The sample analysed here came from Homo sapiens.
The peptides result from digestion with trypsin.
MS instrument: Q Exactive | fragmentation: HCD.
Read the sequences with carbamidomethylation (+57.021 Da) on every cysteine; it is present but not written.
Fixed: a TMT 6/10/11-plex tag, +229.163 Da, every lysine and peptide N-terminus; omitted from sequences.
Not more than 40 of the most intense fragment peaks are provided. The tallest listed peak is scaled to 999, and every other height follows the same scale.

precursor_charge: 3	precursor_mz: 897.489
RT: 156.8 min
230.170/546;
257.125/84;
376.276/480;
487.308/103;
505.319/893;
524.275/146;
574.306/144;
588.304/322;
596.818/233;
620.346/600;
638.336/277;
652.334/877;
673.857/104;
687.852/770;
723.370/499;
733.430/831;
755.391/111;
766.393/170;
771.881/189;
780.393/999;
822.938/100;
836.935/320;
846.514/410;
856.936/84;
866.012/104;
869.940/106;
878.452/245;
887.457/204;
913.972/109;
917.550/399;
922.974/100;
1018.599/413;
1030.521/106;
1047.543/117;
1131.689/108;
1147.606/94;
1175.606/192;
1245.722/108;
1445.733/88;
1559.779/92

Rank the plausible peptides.
QREEFQQQAANLTAIIDEK
Est. probability: 0.98
Could also be: none

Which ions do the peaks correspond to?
{"intact tag": 230.170, "internal QQ": 257.125, "y1": 376.276, "y2-H2O": 487.308, "y2": 505.319, "b6^2+": 524.275, "b7^2+": 588.304, "y3": 620.346, "b8^2+": 652.334, "b9^2+": 687.852, "b10^2+": 723.370, "y4": 733.430, "b4-NH3": 755.391, "b11-NH3^2+": 771.881, "b11^2+": 780.393, "b12^2+": 836.935, "y5": 846.514, "b13-H2O^2+": 878.452, "b13^2+": 887.457, "b14-H2O^2+": 913.972, "y6": 917.550, "b14^2+": 922.974, "y7": 1018.599, "b6-NH3": 1030.521, "b6": 1047.543, "y8": 1131.689, "a7": 1147.606, "b7": 1175.606, "y9": 1245.722, "b10": 1445.733, "b11": 1559.779}

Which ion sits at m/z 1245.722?
The annotation at m/z 1245.722 is y9, which stands for the last 9 residues (NLTAIIDEK), charge 1+.